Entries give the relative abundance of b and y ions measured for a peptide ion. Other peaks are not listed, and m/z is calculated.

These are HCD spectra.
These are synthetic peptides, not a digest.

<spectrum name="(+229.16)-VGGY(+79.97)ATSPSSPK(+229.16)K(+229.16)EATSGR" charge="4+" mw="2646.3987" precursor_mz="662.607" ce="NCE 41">
<mz>568.333 851.996 686.311 329.239 716.438 443.282 757.348 491.257 597.344 175.119 895.512 759.954 803.470 773.730 477.961 825.103 506.972 386.260 946.036 858.396 319.172 620.300 420.220 945.428 232.140 981.555 1160.091 631.026 489.283 535.982 667.911 1131.580</mz>
<height>100 91 59 48 46 44 40 32 30 26 26 25 25 20 18 18 17 15 14 13 11 11 10 9 7 7 7 6 5 5 5 4</height>
<label>"y12^3" "y12^2" "b4" "b1" "y9^2" "b3" "b5" "y5" "y13^3" "y1" "y13^2" "y10^2" "y11^2" "y18^3" "y9^3" "b18^3" "y10^3" "b2" "y14^2" "b6" "y3" "y6" "y4" "b7" "y2" "y15^2" "y18^2" "y14^3" "y7^2" "y11^3" "y8^2" "y17^2"</label>
</spectrum>

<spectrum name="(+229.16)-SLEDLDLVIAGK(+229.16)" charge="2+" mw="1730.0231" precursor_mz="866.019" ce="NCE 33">
<mz>674.356 902.467 504.334 617.418 433.297 829.571 1114.619 1015.551 1057.682 559.329 716.487 317.202 430.286 1227.703 376.276 787.440 944.598 1172.709 1298.740 1301.751 1414.835 1355.762</mz>
<height>100 95 82 73 70 57 51 45 37 33 32 31 25 25 24 23 23 13 12 8 4 2</height>
<label>"b4" "b6" "y3" "y4" "y2" "y6" "b8" "b7" "y8" "b3" "y5" "b1" "b2" "b9" "y1" "b5" "y7" "y9" "b10" "y10" "y11" "b11"</label>
</spectrum>

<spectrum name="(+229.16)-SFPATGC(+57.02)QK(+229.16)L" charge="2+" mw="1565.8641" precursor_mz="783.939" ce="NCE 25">
<mz>1103.608 464.271 718.392 317.202 625.842 935.518 552.308 1250.677 834.471 733.408 632.361 489.360</mz>
<height>100 95 74 30 23 19 18 18 16 15 12 10</height>
<label>"y8" "b2" "b9^2" "b1" "y9^2" "y6" "y8^2" "y9" "y5" "b5" "b4" "y2"</label>
</spectrum>

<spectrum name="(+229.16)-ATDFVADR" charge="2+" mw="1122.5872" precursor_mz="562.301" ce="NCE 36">
<mz>175.119 517.282 607.320 664.350 949.483 763.419 301.207 834.456 823.394 402.255 722.347 290.146 361.183 460.251</mz>
<height>100 72 61 56 46 32 14 14 13 6 6 4 4 3</height>
<label>"y1" "b3" "y5" "b4" "b7" "b5" "b1" "b6" "y7" "b2" "y6" "y2" "y3" "y4"</label>
</spectrum>

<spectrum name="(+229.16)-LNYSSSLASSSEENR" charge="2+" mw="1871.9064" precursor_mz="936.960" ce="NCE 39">
<mz>289.162 457.297 343.254 175.119 881.457 620.361 418.204 879.380 707.393 1253.560 794.425 994.541 1065.578 1166.528 808.343 1530.667 1079.496 721.311 1152.610 634.279 992.464 1416.624 1326.674 1698.802</mz>
<height>100 97 92 83 47 39 35 31 29 28 26 26 24 22 18 16 14 13 13 12 11 9 8 8</height>
<label>"y2" "b2" "b1" "y1" "b6" "b3" "y3" "y8" "b4" "y12" "b5" "b7" "b8" "y11" "y7" "y14" "y10" "y6" "b9" "y5" "y9" "y13" "b11" "b14"</label>
</spectrum>

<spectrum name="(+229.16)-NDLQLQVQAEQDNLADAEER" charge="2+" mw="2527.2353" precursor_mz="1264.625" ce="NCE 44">
<mz>459.240 700.383 504.241 304.162 175.119 572.324 917.432 941.525 813.467 344.213 619.268 1040.594 690.305 1032.459 1168.652 803.389 1160.518 1289.560 1360.598 1587.724 433.204 1488.656</mz>
<height>100 51 50 32 30 30 21 20 18 16 5 5 4 3 3 2 2 2 2 2 1 1</height>
<label>"b2" "b4" "y4" "y2" "y1" "b3" "y8" "b6" "b5" "b1" "y5" "b7" "y6" "y9" "b8" "y7" "y10" "y11" "y12" "y14" "y3" "y13"</label>
</spectrum>

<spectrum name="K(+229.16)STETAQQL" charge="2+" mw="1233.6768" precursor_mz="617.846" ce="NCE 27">
<mz>975.531 847.472 552.298 260.160 675.387 776.435 488.269 424.240 388.721 388.219 546.345 445.297 560.304 459.256 132.102</mz>
<height>100 98 72 58 53 49 47 40 20 17 9 8 5 3 2</height>
<label>"b7" "b6" "b8^2" "y2" "b4" "b5" "b7^2" "b6^2" "b5^2" "y3" "b3" "b2" "y5" "y4" "y1"</label>
</spectrum>

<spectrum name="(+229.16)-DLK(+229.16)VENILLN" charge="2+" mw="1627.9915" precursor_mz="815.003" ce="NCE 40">
<mz>579.350 635.892 522.329 345.197 692.434 1157.693 133.061 815.539 458.281 246.145 1043.650 748.976 914.608</mz>
<height>100 30 27 10 10 5 4 4 3 2 2 1 1</height>
<label>"b6^2" "b7^2" "b5^2" "b1" "b8^2" "b6" "y1" "b3" "b2" "y2" "b5" "b9^2" "b4"</label>
</spectrum>

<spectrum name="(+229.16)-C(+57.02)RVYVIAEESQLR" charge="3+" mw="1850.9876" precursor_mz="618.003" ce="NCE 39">
<mz>175.119 832.416 610.837 273.655 546.302 503.294 945.500 404.720 510.797 454.255 632.336 761.379 675.358 808.434 907.502 1044.568 1207.632 288.203 390.201 323.189 718.874 1020.586 1306.700 416.262 1220.666 645.370 1091.623 839.445 782.903</mz>
<height>100 80 55 52 52 46 45 39 37 36 35 31 30 18 18 16 15 14 14 10 9 9 8 7 7 6 6 5 3</height>
<label>"y1" "y7" "b8^2" "b2^2" "b2" "y4" "y8" "b4^2" "b6^2" "b5^2" "y5" "y6" "b9^2" "b4" "b5" "y9" "y10" "y2" "b1" "b3^2" "b10^2" "b6" "y11" "y3" "b8" "b3" "b7" "b12^2" "b11^2"</label>
</spectrum>

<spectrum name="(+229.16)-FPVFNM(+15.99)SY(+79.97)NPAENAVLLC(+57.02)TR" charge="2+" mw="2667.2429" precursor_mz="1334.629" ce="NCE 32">
<mz>377.239 1243.646 662.365 573.360 436.197 549.281 720.428 946.514 834.471 175.119 1075.556 761.434 1146.513 1357.689 474.291 832.471 1425.611 276.167 1687.751 1311.568 981.507 1068.539 1600.719</mz>
<height>100 32 30 25 23 20 19 17 16 10 10 9 9 8 7 7 7 6 6 4 3 3 3</height>
<label>"b1" "y11" "y5" "b3" "y3" "y4" "b4" "y8" "b5" "y1" "y9" "y6" "y19^2" "y12" "b2" "y7" "b9" "y2" "y14" "b8" "b6" "b7" "y13"</label>
</spectrum>

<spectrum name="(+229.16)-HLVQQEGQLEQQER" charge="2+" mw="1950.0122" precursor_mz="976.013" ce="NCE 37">
<mz>367.229 480.313 579.382 175.119 1471.714 987.485 1584.798 560.279 1372.645 707.440 1244.587 1116.528 835.499 964.541 1149.621 575.314 689.321 802.405 1021.563 304.162 432.220 1391.748 930.464 696.378 1262.705 1519.807 1776.908</mz>
<height>100 70 42 30 30 27 26 23 23 18 17 16 12 10 10 8 8 7 6 5 5 5 4 3 3 3 3</height>
<label>"b1" "b2" "b3" "y1" "y12" "y8" "y13" "y4" "y11" "b4" "y10" "y9" "b5" "b6" "b8" "b8^2" "y5" "y6" "b7" "y2" "y3" "b10" "y7" "b10^2" "b9" "b11" "b13"</label>
</spectrum>